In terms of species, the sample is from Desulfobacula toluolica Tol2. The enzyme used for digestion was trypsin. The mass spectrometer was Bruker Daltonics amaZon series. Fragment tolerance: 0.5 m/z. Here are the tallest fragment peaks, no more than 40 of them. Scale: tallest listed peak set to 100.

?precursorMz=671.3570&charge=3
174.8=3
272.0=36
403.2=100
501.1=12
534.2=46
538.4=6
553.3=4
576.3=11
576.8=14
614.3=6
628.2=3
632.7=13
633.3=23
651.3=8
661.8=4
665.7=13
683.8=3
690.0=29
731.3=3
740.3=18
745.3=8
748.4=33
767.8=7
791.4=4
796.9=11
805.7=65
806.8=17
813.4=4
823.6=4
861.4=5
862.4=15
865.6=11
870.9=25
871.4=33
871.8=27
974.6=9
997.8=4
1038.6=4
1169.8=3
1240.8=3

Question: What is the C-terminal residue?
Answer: R, that is, arginine.

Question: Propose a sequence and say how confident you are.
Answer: INEEKPDLVILDVMMPR
Confidence in the match: 99%

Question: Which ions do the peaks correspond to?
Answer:
174.8	y1
272.0	y2
403.2	y3
534.2	y4
576.8	b10^2
614.3	b5
632.7	b11^2
633.3	y5
651.3	y11^2
665.7	precursor-18^3
740.3	b13^2
748.4	y6
796.9	b14-17^2 or b14-18^2
805.7	b14^2
861.4	y7
862.4	b15-17^2 or b15-18^2
871.4	b15^2
974.6	y8
1038.6	b9

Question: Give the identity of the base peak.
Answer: The signal at m/z 403.2 is annotated y3: the last 3 residues (MPR), charge 1+.

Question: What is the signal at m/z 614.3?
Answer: m/z 614.3 is due to b5, that is, the first 5 residues (INEEK), charge 1+.

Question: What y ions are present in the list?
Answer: y1, y2, y3, y4, y5, y6, y7, y8 and y11.